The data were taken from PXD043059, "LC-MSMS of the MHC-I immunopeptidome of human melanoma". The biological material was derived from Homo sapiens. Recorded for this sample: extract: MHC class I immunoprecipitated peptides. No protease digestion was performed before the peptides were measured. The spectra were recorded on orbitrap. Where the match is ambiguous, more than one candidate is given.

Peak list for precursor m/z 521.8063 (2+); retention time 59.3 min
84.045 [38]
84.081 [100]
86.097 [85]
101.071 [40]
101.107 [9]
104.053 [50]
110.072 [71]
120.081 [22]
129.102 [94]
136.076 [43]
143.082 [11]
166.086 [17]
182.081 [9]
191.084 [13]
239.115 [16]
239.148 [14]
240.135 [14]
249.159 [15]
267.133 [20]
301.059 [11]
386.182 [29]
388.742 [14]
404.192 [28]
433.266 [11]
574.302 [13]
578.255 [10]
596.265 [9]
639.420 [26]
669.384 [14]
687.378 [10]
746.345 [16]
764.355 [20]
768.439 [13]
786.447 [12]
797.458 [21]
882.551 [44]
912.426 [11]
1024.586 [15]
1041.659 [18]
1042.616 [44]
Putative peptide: KQVIGIHTF
Match probability: 99%
Elemental formula: C49H79N13O12
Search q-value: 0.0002
Source protein: Scm-like with four MBT domains protein 1 (SFMBT1, Q9UHJ3)
Position in protein: 267-275
Organism: Homo sapiens
Order not shown by the fragments: K1-Q2, G5-I6
Peak labels:
84.045 [38] [imm. Q-NH3]
84.081 [100] [imm. K-NH3]
86.097 [85] [imm. L/I]
101.071 [40] [imm. Q]
101.107 [9] [a(1)]
104.053 [50] [?]
110.072 [71] [imm. H]
120.081 [22] [imm. F]
129.102 [94] [?]
136.076 [43] [?]
143.082 [11] [?]
166.086 [17] [y(1)]
182.081 [9] [?]
191.084 [13] [?]
239.115 [16] [?]
239.148 [14] [b(2)-H2O]
240.135 [14] [b(2)-NH3]
249.159 [15] [?]
267.133 [20] [y(2)]
301.059 [11] [?]
386.182 [29] [y(3)-H2O]
388.742 [14] [b(7)++]
404.192 [28] [y(3)]
433.266 [11] [?]
574.302 [13] [y(5)]
578.255 [10] [?]
596.265 [9] [?]
639.420 [26] [b(6)]
669.384 [14] [?]
687.378 [10] [y(6)]
746.345 [16] [?]
764.355 [20] [?]
768.439 [13] [y(7)-H2O]
786.447 [12] [y(7)]
797.458 [21] [?]
882.551 [44] [?]
912.426 [11] [?]
1024.586 [15] [?]
1041.659 [18] [?]
1042.616 [44] [?]